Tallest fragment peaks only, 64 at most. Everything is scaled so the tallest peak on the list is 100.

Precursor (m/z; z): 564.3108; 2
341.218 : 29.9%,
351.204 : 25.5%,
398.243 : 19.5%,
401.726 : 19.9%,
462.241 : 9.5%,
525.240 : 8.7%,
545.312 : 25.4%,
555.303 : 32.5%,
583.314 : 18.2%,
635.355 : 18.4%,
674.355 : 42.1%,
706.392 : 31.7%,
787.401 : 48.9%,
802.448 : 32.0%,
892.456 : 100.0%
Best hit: [Gln->pyro-Glu]-QTIKEFGPPK
Reliability: 99%
Mods: cyclisation to pyroglutamate on the N-terminus | Chemical formula: C53H82N12O15 | Monoisotopic mass: 1126.6023 Da | Bond coverage: 5 of 9 | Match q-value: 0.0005 | Source protein: PsbP-like protein 1, chloroplastic (PPL1, P82538) | Residues: 131-140
Assigned peaks:
341.218 : 29.9% = y3,
351.204 : 25.5% = unassigned,
398.243 : 19.5% = y4,
401.726 : 19.9% = y7^2,
462.241 : 9.5% = unassigned,
525.240 : 8.7% = unassigned,
545.312 : 25.4% = y5,
555.303 : 32.5% = p-H2O^2,
583.314 : 18.2% = b5,
635.355 : 18.4% = unassigned,
674.355 : 42.1% = y6,
706.392 : 31.7% = unassigned,
787.401 : 48.9% = b7,
802.448 : 32.0% = y7,
892.456 : 100.0% = unassigned

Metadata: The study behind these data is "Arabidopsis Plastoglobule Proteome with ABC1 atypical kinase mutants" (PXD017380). This one is from Arabidopsis thaliana. Conditions of this sample: strain: Col-0; time: 2.5 weeks growth; medium: soil, 16 hour photoperiod. Proteolysis was carried out with trypsin. Which instrument? Q Exactive.